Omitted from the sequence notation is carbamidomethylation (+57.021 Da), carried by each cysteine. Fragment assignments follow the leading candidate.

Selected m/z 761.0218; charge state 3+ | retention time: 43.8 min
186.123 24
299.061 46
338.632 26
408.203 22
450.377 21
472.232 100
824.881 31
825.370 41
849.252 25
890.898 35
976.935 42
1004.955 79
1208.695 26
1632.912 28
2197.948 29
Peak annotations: 408.203: y6²⁺, 472.232: y8²⁺ +GA, 824.881: y14²⁺, 1004.955: y18²⁺, 186.123: GK internal
Possible identities:
- SGKGTAMAYDQIDGAPEERER (60%)

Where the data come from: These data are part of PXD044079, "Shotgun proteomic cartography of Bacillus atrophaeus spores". organism=Bacillus atrophaeus ATCC 9372. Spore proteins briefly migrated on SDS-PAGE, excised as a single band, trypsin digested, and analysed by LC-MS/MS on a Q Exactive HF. Conditions of this sample: strain: ATCC 9372; material: spores; extract: SDS-PAGE single band, trypsin digest. Proteins were proteolysed with trypsin. The instrument used was Q Exactive HF.